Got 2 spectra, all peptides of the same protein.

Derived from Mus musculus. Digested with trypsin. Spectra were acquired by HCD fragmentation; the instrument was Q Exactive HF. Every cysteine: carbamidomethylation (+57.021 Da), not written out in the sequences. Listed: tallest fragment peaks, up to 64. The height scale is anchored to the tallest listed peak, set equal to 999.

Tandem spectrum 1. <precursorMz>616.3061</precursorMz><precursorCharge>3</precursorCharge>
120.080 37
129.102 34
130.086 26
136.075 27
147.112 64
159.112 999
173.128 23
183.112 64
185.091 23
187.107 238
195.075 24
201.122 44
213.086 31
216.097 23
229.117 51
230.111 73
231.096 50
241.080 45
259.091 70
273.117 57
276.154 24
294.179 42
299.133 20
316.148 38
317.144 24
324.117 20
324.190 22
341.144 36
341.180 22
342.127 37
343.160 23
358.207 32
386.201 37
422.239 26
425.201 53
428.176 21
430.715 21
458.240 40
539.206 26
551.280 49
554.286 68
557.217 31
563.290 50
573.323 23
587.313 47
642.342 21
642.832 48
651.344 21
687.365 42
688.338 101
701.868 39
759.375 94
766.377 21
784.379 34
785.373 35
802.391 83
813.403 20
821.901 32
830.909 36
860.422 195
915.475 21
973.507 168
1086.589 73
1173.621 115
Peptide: SVEETQSLLTAHEQFK
Certainty: confident, 99%
Assignments: imm. F 120.080, y_1-H2O+ 129.102, y_1-NH3+ 130.086, y_1+ 147.112, a_2+ 159.112, internal SL-CO 173.128, internal SL-H2O 183.112, b_2+ 187.107, internal SL 201.122, internal ET-H2O 213.086, internal QS 216.097, internal VE 229.117, internal TQ 230.111, internal ET 231.096, internal EE-H2O 241.080, internal EE 259.091, y_2+ 294.179, internal TQS-H2O 299.133, b_3+ 316.148, internal TQS 317.144, y_3+ 422.239, y_7++ 430.715, y_4+ 551.280, y_10++ 587.313, y_11-H2O++ 642.342, y_11-NH3++ 642.832, y_11++ 651.344, y_5+ 688.338, y_12++ 701.868, y_6+ 759.375, y_14-H2O++ 821.901, y_14++ 830.909, y_7+ 860.422, y_8+ 973.507, y_9+ 1086.589, y_10+ 1173.621

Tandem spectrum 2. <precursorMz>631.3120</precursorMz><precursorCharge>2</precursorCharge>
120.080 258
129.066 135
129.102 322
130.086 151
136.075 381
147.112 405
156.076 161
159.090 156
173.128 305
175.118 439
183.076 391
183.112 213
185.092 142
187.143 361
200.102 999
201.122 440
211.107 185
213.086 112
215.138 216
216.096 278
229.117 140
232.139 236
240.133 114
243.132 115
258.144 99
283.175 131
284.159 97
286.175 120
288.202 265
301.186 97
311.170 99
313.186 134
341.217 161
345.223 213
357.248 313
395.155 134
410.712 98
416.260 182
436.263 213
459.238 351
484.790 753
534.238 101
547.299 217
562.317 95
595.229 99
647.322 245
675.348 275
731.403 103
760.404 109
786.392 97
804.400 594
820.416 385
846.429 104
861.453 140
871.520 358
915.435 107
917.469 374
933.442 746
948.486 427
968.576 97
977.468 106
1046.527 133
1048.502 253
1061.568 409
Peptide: AGSLEEQMAGLR
Certainty: confident, 99%
Assignments: b_2+ 129.066, y_1+ 175.118, b_3+ 216.096, internal GSL-H2O 240.133, internal GSL 258.144, y_2+ 288.202, b_4-H2O+ 311.170, y_3+ 345.223, y_4+ 416.260, y_5+ 547.299, y_7-H2O+ 786.392, y_7+ 804.400, y_8-H2O+ 915.435, y_8+ 933.442, y_9+ 1046.527

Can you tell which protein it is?
Alpha-actinin-3 (Actn3, O88990).

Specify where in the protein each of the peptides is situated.
SVEETQSLLTAHEQFK (553-568), AGSLEEQMAGLR (674-685).

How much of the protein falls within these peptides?
28 of 900 residues, which is 3%.